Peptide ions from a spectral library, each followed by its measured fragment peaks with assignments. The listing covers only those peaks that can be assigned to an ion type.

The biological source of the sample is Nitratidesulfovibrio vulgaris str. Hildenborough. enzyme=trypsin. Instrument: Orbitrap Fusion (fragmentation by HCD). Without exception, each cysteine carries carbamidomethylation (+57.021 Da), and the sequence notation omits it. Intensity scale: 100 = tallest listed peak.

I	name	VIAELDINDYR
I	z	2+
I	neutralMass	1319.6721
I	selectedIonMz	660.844
• 136.076	9 [immonium Y]
• 173.093	8 [internal AE-CO]
• 175.120	9 [y1]
• 185.130	2 [internal IA]
• 185.166	67 [a2]
• 201.088	17 [internal AE]
• 213.161	32 [b2]
• 229.119	2 [internal LD]
• 284.198	12 [b3]
• 314.173	9 [internal IAE]
• 338.184	36 [y2]
• 413.242	3 [b4]
• 427.258	2 [internal IAEL]
• 429.199	2 [internal AELD]
• 550.227	2 [y4-NH3]
• 567.256	10 [y4]
• 680.340	25 [y5]
• 795.366	32 [y6]
• 908.451	31 [y7]
• 1037.494	25 [y8]
• 1108.531	100 [y9]
END
Confidence: secure, 99%

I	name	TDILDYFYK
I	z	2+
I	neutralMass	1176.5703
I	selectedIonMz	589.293
• 120.081	12 [immonium F]
• 129.103	12 [y1-H2O]
• 136.076	8 [immonium Y]
• 147.113	11 [y1]
• 189.088	35 [a2]
• 217.082	59 [b2]
• 310.177	39 [y2]
• 330.167	8 [b3]
• 342.204	9 [internal DIL]
• 392.184	11 [internal LDY]
• 426.168	11 [internal DYF]
• 457.245	25 [y3]
• 620.312	39 [y4]
• 735.337	49 [y5]
• 848.423	100 [y6]
• 961.508	40 [y7]
END
Confidence: secure, 99%

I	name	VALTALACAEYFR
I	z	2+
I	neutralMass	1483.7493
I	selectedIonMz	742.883
• 171.114	25 [b2]
• 845.366	61 [y6]
• 916.401	100 [y7]
• 1029.487	67 [y8]
• 1100.526	28 [y9]
• 1201.566	56 [y10]
END
Confidence: secure, 99%